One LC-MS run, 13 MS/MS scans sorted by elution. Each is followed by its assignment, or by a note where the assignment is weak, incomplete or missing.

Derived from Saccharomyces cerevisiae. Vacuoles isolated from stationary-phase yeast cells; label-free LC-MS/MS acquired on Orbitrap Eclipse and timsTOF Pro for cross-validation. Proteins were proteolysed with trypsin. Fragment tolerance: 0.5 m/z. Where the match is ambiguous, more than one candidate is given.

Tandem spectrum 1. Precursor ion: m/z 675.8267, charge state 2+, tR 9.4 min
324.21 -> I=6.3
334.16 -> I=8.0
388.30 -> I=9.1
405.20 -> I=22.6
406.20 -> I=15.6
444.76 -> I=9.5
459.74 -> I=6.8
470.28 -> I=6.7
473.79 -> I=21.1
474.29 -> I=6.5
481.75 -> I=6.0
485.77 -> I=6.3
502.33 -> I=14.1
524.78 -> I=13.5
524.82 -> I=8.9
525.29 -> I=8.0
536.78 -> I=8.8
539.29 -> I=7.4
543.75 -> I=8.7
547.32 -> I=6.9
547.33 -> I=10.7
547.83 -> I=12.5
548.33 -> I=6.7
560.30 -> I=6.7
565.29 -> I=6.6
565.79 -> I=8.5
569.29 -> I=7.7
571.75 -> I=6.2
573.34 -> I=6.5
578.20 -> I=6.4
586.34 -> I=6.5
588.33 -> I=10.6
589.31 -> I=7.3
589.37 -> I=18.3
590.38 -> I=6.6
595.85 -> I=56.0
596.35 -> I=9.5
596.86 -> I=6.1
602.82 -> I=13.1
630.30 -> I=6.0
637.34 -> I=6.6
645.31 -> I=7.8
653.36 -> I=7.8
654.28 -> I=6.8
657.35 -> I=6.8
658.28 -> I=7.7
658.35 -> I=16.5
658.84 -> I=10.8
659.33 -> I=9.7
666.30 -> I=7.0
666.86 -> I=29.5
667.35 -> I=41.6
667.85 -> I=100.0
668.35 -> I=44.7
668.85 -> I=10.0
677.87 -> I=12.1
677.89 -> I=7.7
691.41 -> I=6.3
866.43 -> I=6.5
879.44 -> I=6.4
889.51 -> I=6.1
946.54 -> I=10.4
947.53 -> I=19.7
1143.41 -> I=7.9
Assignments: 388.30 y4, 502.33 y5 +N, 589.37 y6 +S, 889.51 y8 +DK[+57.0215], 946.54 y9 +G, 473.79 y9 2+, 547.33 y10 2+ +F, 595.85 y11 2+ +P, 405.20 b3 +C[+57.0215]PF, 602.82 b11 2+, 666.86 p-H2O 2+, 590.38 y6 M+1
ID: C[+57.0215]PFGDK[+57.0215]SNLAGK [75%]

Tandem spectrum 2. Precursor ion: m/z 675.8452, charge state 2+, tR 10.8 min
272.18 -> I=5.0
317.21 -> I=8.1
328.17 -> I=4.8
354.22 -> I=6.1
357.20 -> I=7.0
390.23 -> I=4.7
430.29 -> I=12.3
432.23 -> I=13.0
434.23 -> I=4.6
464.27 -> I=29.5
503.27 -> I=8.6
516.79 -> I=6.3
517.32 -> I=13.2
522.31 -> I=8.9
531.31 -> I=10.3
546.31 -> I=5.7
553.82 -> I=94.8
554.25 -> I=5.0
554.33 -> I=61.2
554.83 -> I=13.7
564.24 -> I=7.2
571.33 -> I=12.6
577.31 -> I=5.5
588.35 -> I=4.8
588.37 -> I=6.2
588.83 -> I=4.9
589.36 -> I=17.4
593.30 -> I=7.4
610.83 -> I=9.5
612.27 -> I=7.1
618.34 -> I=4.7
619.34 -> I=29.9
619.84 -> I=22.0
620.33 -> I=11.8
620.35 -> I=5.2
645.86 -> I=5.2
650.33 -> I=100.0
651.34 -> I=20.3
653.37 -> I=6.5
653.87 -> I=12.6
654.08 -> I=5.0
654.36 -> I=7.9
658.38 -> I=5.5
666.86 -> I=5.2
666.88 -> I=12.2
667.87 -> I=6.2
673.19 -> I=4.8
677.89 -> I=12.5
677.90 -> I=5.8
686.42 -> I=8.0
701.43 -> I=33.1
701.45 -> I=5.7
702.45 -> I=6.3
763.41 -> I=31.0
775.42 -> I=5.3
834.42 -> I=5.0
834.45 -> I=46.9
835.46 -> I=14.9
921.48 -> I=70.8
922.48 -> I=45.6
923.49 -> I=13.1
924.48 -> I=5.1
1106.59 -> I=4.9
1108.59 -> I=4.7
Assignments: 464.27 y4, 593.30 y5 +E, 650.33 y6 +G, 763.41 y7 +I, 834.45 y8 +A, 921.48 y9 +S, 1106.59 y10 +K[+57.0215], 553.82 y10 2+, 619.34 y11 2+ +M, 430.29 b3 +LMK[+57.0215], 517.32 b4 +S, 588.37 b5 +A, 701.43 b6 +I, 390.23 y3-NH3, 571.33 b5-NH3, 666.88 p-H2O 2+, 651.34 y6 M+1, 835.46 y8 M+1, 922.48 y9 M+1
ID: LMK[+57.0215]SAIGEGMTR [75%]

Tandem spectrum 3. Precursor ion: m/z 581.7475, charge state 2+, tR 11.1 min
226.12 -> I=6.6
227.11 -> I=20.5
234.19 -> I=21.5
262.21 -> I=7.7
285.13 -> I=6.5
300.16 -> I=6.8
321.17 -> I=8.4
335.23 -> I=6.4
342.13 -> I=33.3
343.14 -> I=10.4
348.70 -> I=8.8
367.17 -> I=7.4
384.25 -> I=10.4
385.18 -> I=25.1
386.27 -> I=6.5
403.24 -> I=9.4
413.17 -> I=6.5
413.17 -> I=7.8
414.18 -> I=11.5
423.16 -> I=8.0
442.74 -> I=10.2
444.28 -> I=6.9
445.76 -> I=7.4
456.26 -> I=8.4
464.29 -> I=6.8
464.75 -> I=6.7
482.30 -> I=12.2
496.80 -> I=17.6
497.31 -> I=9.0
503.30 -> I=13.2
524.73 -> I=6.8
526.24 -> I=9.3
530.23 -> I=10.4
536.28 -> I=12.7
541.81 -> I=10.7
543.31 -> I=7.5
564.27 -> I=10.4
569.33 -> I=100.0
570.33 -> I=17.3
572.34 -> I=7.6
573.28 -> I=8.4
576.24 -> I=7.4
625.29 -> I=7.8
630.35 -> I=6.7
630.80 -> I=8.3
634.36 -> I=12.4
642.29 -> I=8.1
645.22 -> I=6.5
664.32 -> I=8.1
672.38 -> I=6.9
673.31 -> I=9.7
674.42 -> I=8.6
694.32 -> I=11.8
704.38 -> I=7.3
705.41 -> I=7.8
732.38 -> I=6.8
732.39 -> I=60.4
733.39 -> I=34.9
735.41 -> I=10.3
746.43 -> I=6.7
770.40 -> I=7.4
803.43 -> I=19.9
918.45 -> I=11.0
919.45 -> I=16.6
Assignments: 234.19 y2 +SK, 335.23 y3 +T, 482.30 y4 +F, 569.33 y5 +S, 732.39 y6 +Y, 803.43 y7 +A, 918.45 y8 +D, 464.29 y4-H2O, 227.11 b2-H2O, 342.13 b3-H2O, 413.17 b4-H2O, 576.24 b5-H2O, 403.24 a4, 570.33 y5 M+1, 733.39 y6 M+1
ID: EDDAYSFTSK [99%]
Modifications: none | Mass error: -1.8 ppm | Share of listed intensity explained: 45% | Source protein: ER degradation-enhancing alpha-mannosidase-like protein 1 (MNL1, P38888) | Position in protein: 21-30 | Taxon: Saccharomyces cerevisiae | Termini: one end was not made by the enzyme

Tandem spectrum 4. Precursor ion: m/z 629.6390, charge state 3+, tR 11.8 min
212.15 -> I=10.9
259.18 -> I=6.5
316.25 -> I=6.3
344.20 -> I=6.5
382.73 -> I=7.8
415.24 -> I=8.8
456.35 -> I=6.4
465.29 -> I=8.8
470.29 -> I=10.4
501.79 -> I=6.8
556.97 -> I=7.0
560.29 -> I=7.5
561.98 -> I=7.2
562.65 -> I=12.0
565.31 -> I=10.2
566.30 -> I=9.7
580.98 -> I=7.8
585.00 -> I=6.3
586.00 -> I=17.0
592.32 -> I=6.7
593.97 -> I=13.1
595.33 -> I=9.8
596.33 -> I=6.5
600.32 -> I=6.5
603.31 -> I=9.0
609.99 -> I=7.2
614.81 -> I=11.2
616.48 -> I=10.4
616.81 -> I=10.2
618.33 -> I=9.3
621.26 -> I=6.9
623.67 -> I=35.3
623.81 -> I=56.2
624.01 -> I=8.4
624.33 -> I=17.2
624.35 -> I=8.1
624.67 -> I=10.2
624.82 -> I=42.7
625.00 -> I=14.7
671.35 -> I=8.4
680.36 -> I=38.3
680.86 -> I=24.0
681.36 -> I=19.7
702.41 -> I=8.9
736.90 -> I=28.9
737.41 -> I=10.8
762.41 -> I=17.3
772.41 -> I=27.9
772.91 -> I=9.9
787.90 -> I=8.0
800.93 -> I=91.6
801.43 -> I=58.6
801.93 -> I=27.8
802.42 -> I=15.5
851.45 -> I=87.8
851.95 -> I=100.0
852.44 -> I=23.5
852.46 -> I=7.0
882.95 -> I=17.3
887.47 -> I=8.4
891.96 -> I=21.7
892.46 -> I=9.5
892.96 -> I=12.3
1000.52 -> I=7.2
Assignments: 762.41 y6, 1000.52 y8 +TH, 680.36 y11 2+ +LN[+0.9840]M, 736.90 y12 2+ +L, 772.41 y13 2+ +A, 800.93 y14 2+ +G, 851.45 y15 2+ +T, 344.20 b4, 415.24 b5 +A, 887.47 b9, 259.18 a3, 316.25 a4, 671.35 b13 2+ or y11-H2O 2+
ID: NATGALLN[+0.9840]MTHSEENRK [95%]
Modifications: deamidation on N8 | Mass error: -0.0 ppm | Share of listed intensity explained: 30% | Source protein: Vacuolar protein 8 (VAC8, P39968) | Position in protein: 186-202 | Taxon: Saccharomyces cerevisiae

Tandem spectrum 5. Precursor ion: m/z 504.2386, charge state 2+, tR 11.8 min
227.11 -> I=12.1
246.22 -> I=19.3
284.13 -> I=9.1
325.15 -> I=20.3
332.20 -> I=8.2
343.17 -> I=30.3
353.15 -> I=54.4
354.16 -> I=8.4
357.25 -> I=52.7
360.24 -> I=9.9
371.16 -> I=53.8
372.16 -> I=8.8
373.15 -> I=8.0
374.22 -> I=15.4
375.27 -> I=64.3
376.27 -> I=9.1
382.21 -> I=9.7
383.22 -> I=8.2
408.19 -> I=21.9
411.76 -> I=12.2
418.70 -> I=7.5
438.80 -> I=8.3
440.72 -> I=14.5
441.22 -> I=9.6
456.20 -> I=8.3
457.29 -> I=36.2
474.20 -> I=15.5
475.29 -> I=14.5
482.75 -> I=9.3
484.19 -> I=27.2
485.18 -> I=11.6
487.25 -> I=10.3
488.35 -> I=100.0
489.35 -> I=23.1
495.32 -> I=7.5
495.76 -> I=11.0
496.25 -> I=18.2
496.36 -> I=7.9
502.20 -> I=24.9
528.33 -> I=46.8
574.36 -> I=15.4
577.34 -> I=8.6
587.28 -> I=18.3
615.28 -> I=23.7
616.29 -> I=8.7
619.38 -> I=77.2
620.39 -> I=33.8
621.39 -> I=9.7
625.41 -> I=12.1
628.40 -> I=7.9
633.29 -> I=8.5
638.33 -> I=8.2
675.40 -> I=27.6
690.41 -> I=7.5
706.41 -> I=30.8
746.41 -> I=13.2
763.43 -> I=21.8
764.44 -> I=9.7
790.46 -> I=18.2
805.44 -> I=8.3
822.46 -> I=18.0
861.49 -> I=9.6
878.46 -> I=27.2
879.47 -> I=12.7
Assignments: 246.22 y2 +VK, 375.27 y3 +E, 488.35 y4 +I, 619.38 y5 +M, 706.41 y6 +S, 763.43 y7 +G, 382.21 y7 2+, 878.46 y8 +N[+0.9840], 633.29 b6, 861.49 b8 +EV, 357.25 y3-H2O, 746.41 y7-NH3, 227.11 b2-H2O, 284.13 b3-H2O, 371.16 b4-H2O, 502.20 b5-H2O, 615.28 b6-H2O, 495.32 p-H2O 2+, 376.27 y3 M+1, 489.35 y4 M+1, 620.39 y5 M+1, 764.44 y7 M+1, 879.47 y8 M+1
ID: EN[+0.9840]GSMIEVK [98%]
Modifications: deamidation on N2 | Mass error: -1.5 ppm | Share of listed intensity explained: 51% | Source protein: Probable metalloreductase AIM14 (AIM14, P53109) | Position in protein: 504-512 | Taxon: Saccharomyces cerevisiae

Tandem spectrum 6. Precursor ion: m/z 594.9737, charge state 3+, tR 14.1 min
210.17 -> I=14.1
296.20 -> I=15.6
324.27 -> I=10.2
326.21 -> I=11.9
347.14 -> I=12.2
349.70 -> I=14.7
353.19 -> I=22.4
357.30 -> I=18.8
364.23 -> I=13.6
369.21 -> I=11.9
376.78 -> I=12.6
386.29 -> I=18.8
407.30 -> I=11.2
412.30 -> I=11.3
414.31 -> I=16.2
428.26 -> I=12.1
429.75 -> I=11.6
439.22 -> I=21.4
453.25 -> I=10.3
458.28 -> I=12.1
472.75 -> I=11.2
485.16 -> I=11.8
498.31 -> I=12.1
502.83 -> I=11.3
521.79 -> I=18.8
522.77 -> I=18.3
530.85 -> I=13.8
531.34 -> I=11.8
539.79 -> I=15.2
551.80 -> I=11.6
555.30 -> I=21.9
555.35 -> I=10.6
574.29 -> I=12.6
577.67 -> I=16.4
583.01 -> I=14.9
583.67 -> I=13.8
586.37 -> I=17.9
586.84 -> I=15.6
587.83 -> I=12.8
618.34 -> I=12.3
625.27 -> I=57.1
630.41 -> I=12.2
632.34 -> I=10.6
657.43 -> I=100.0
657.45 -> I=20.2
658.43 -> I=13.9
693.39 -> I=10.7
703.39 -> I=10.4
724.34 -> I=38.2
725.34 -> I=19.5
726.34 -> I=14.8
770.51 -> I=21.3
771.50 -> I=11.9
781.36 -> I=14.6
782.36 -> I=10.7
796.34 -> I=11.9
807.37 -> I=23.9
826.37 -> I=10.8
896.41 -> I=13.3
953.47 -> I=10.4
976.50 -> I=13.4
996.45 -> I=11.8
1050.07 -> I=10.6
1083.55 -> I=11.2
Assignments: 357.30 y3 +IPK, 414.31 y4 +G, 586.37 y6 +AT, 657.43 y7 +A, 770.51 y8 +L, 453.25 b4, 625.27 b6 +N[+0.9840]G, 724.34 b7 +V, 807.37 b8-H2O, 498.31 y5-NH3 or b10-H2O 2+, 725.34 b7 M+1, 771.50 y8 M+1
ID: NSHNN[+0.9840]GVTSTLAATGIPK [65%]

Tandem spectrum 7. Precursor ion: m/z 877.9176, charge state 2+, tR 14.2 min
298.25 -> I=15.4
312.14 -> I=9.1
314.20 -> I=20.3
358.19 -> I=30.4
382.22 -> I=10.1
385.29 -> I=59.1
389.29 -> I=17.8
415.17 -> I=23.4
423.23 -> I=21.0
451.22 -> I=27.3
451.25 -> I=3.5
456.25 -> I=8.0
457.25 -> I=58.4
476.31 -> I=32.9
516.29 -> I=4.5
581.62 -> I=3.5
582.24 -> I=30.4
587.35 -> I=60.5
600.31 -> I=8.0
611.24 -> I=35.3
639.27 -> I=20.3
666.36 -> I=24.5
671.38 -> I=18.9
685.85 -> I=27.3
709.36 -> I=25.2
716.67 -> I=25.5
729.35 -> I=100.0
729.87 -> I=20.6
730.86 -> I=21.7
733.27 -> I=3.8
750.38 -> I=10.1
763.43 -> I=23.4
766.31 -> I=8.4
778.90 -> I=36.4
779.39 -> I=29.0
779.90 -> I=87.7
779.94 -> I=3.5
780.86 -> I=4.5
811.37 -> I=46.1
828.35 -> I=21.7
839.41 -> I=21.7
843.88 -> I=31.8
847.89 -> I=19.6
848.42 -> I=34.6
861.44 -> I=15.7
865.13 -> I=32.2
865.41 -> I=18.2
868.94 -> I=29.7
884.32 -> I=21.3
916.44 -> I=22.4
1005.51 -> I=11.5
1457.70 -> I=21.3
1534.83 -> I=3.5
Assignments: 389.29 y3 +IEK, 476.31 y4 +S, 1005.51 y9, 685.85 y12 2+ +N[+0.9840]SY, 1457.70 y13 +S, 729.35 y13 2+, 778.90 y14 2+ +V, 828.35 y15 2+ +V, 298.25 b3 +VVV, 385.29 b4 +S, 587.35 b6 +N[+0.9840]S, 750.38 b7 +Y, 733.27 b7-NH3, 861.44 b8-H2O, 868.94 p-H2O 2+
ID: VVVSN[+0.9840]SYEGDVESIEK [95%]
Modifications: deamidation on N5 | Mass error: -2.9 ppm | Share of listed intensity explained: 35% | Source protein: Serine/threonine-protein kinase VPS15 (VPS15, P22219) | Position in protein: 1020-1035 | Taxon: Saccharomyces cerevisiae

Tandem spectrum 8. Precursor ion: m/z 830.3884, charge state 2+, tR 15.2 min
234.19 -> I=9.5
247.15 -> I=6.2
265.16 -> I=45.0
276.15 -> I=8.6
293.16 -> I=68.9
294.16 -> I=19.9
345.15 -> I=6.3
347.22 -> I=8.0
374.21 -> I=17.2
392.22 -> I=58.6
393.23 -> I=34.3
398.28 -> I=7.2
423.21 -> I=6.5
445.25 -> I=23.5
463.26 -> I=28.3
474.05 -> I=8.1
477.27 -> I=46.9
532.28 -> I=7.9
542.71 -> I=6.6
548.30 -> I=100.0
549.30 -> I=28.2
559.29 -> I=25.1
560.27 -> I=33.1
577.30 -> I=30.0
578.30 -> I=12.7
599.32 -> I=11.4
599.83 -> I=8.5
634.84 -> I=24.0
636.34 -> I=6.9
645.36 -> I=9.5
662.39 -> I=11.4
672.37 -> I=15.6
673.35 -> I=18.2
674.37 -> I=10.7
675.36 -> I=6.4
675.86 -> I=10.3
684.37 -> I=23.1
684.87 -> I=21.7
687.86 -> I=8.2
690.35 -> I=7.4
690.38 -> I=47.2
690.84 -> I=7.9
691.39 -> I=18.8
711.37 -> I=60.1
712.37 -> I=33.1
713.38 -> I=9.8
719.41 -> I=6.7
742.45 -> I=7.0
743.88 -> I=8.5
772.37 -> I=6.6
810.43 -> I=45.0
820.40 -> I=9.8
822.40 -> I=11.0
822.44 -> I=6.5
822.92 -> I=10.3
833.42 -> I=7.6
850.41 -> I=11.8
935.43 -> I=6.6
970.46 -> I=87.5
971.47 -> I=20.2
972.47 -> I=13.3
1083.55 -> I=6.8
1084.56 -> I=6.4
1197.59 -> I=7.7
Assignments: 234.19 y2 +SK, 477.27 y4 +DQ, 548.30 y5 +A, 711.37 y6 +Y, 810.43 y7 +V, 970.46 y8 +C[+57.0215], 1083.55 y9 +I, 1197.59 y10 +N, 599.32 y10 2+, 634.84 y11 2+ +A, 684.37 y12 2+ +V, 293.16 b2 +EY, 392.22 b3 +V, 463.26 b4 +A, 577.30 b5 +N, 690.38 b6 +I, 850.41 b7 +C[+57.0215], 345.15 y3-NH3, 276.15 b2-NH3, 374.21 b3-H2O, 445.25 b4-H2O, 559.29 b5-H2O, 560.27 b5-NH3, 672.37 b6-H2O, 673.35 b6-NH3, 833.42 b7-NH3, 265.16 a2, 662.39 a6, 822.44 a7, 578.30 b5 M+1, 712.37 y6 M+1, 971.47 y8 M+1
ID: EYVANIC[+57.0215]VYADQSK [99%]
Modifications: carbamidomethylation on C7 | Mass error: +0.7 ppm | Share of listed intensity explained: 73% | Source protein: Long-chain-fatty-acid--CoA ligase 1 (FAA1, P30624) | Position in protein: 579-592 | Taxon: Saccharomyces cerevisiae | Termini: one end was not made by the enzyme

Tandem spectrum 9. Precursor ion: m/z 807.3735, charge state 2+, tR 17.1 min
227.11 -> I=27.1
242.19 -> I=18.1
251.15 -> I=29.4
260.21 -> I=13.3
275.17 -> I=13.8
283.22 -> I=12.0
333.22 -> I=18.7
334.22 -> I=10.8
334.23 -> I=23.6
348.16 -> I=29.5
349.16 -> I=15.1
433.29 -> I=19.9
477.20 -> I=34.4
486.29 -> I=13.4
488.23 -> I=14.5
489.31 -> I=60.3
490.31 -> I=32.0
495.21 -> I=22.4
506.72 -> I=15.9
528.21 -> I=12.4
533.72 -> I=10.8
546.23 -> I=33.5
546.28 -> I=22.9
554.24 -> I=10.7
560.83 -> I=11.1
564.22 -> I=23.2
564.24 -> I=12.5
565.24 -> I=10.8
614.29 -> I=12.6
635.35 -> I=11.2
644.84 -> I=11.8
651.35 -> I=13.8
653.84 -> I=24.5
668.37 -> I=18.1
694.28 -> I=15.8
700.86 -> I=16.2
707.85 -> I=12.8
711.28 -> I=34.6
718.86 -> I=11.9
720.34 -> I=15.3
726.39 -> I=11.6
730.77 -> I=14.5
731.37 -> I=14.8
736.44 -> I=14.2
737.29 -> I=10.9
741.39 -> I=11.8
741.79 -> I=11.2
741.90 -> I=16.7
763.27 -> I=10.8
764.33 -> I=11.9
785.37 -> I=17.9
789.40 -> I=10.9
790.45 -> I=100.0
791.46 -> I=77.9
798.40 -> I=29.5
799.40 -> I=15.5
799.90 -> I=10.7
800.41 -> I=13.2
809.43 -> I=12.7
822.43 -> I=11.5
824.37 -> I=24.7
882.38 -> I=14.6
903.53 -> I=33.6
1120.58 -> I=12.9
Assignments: 333.22 y3 +GEK, 489.31 y5 +GV, 790.45 y8 +GMI, 903.53 y9 +I, 668.37 y13 2+, 495.21 b4, 711.28 b6 +SE, 824.37 b7 +I, 348.16 b3-H2O, 477.20 b4-H2O, 564.22 b5-H2O, 251.15 a2, 554.24 a5, 798.40 p-H2O 2+
ID: DYSESEIGMIGVGEK [75%]

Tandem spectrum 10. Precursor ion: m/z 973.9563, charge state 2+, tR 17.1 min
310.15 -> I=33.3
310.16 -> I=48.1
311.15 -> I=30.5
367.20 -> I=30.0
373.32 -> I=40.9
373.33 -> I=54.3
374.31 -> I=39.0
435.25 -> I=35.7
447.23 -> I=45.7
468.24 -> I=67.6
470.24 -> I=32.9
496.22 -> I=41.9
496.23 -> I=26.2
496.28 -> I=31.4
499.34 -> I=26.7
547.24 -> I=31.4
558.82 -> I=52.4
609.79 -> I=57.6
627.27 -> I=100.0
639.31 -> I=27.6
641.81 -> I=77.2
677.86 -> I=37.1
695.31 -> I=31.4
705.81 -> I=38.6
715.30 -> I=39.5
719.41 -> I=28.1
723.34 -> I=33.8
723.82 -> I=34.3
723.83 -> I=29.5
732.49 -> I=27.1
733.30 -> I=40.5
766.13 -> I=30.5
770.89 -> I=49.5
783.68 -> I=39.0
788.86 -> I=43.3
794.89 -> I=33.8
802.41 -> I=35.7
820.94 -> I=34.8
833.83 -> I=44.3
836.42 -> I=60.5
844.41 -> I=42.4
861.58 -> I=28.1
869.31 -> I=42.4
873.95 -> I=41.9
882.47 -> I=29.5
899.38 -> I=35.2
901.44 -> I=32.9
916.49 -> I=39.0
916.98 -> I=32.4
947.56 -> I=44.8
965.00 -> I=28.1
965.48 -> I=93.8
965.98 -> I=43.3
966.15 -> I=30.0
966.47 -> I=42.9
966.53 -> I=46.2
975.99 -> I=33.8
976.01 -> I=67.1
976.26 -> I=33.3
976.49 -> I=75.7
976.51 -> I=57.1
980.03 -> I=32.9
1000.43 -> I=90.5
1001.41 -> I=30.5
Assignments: 373.33 y3 +LIK, 947.56 y8, 916.49 y16 2+, 310.16 b3 +N[+0.9840]GH, 496.22 b4 +W, 627.27 b5 +M, 899.38 b8 +SQG, 1000.43 b9 +T, 882.47 b8-NH3, 965.00 p-H2O 2+, 1001.41 b9 M+1
ID: N[+0.9840]GHWMSQGTPANYELIK [95%]
Modifications: deamidation on N1 | Mass error: -0.6 ppm | Share of listed intensity explained: 20% | Source protein: Ribonuclease T2-like (RNY1, Q02933) | Position in protein: 325-341 | Taxon: Saccharomyces cerevisiae

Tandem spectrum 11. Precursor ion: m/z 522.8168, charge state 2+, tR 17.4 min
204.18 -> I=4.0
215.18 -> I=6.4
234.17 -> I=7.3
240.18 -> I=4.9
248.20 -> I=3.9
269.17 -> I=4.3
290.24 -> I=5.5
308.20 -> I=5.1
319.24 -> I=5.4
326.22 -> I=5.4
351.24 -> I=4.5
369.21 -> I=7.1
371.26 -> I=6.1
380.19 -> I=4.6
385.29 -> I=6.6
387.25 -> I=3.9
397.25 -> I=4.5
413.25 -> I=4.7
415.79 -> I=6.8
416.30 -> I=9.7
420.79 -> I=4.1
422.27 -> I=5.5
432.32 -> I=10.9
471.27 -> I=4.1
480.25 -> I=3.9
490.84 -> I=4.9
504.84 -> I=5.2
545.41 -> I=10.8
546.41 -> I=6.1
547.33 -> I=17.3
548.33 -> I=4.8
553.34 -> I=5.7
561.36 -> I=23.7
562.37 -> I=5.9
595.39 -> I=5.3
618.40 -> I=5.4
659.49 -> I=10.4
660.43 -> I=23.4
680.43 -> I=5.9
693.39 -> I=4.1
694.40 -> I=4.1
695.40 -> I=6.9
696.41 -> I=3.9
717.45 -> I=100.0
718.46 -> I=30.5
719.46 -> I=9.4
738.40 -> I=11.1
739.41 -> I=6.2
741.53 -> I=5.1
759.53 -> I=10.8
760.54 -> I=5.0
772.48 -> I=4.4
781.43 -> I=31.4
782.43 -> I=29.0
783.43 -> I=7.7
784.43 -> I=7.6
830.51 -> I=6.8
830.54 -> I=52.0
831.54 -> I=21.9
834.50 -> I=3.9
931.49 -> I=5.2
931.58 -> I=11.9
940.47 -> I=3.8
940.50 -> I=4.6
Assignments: 319.24 y3 +TAK, 432.32 y4 +L, 561.36 y5 +E, 660.43 y6 +V, 717.45 y7 +G, 830.54 y8 +I, 415.79 y8 2+, 931.58 y9 +T, 215.18 b2 +LT, 385.29 b4 +IG, 595.39 b6-H2O, 562.37 y5 M+1, 718.46 y7 M+1, 831.54 y8 M+1
ID: LTIGVELTAK [99%]
Modifications: none | Mass error: -3.5 ppm | Share of listed intensity explained: 47% | Source protein: Pleiotropic ABC efflux transporter of multiple drugs (PDR5, P33302) | Position in protein: 1018-1027 | Taxon: Saccharomyces cerevisiae

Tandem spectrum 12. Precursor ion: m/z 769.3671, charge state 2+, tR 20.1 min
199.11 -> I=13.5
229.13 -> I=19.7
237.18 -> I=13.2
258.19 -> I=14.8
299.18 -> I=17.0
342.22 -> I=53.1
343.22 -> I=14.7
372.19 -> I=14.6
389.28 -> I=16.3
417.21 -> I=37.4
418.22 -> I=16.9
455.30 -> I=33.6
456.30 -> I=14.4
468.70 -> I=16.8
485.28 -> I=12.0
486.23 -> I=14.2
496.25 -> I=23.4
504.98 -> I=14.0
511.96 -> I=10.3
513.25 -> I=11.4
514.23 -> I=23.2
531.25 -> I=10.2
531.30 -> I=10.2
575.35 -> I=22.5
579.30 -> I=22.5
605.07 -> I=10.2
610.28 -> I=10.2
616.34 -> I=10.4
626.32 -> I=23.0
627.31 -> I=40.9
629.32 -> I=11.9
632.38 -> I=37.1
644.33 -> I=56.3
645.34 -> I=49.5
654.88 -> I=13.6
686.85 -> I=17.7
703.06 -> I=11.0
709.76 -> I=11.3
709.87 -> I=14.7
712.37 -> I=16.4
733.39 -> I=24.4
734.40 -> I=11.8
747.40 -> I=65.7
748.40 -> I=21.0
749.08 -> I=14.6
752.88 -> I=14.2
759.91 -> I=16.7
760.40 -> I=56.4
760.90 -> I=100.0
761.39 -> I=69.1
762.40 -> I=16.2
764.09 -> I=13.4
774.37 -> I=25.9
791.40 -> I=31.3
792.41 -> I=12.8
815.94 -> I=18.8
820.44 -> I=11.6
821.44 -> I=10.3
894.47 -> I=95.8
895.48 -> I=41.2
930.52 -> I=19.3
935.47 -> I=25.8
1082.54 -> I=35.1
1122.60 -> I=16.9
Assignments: 389.28 y3 +IEK, 575.35 y4 +W, 632.38 y5 +G, 747.40 y6 +N[+0.9840], 894.47 y7 +F, 605.07 y10 2+ +SNL, 712.37 y12 2+ +TN, 417.21 b4, 531.25 b5 +N, 644.33 b6 +L, 791.40 b7 +F, 258.19 y2-H2O, 199.11 b2-NH3, 513.25 b5-H2O, 514.23 b5-NH3, 626.32 b6-H2O, 627.31 b6-NH3, 774.37 b7-NH3, 616.34 a6, 935.47 a9, 760.40 p-H2O 2+, 748.40 y6 M+1, 792.41 b7 M+1, 895.48 y7 M+1
ID: NTNSNLFN[+0.9840]GWIEK [99%]
Modifications: deamidation on N8 | Mass error: -0.8 ppm | Share of listed intensity explained: 46% | Source protein: Dipeptidyl aminopeptidase A (STE13, P33894) | Position in protein: 479-491 | Taxon: Saccharomyces cerevisiae

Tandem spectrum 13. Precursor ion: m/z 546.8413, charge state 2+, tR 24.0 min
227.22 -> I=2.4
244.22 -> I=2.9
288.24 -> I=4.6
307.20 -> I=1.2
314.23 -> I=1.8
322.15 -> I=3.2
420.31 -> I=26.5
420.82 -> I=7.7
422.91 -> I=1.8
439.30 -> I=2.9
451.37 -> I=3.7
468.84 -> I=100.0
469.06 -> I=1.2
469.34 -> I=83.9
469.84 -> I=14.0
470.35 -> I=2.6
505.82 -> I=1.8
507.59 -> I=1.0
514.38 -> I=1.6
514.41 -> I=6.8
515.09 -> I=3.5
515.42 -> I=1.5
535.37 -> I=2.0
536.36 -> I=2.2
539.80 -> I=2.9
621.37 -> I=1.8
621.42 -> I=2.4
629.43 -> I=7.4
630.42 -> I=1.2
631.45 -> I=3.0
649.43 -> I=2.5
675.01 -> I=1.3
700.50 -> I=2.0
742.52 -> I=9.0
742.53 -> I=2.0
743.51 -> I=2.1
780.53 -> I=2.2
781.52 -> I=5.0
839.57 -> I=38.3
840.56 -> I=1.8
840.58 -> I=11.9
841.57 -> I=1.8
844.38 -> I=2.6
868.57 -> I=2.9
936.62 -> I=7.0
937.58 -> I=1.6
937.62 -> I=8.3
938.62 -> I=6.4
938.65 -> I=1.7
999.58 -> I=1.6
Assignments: 288.24 y2 +IR, 514.41 y4 +LL, 629.43 y5 +D, 742.52 y6 +L, 839.57 y7 +P, 420.31 y7 2+, 936.62 y8 +P, 468.84 y8 2+, 630.42 y5 M+1, 840.56 y7 M+1, 937.58 y8 M+1
ID: GVPPLDLLIR [99%]
Modifications: none | Mass error: -2.0 ppm | Share of listed intensity explained: 50% | Source protein: Dehydrodolichyl diphosphate synthase complex subunit RER2 (RER2, P35196) | Position in protein: 198-207 | Taxon: Saccharomyces cerevisiae | Termini: one end was not made by the enzyme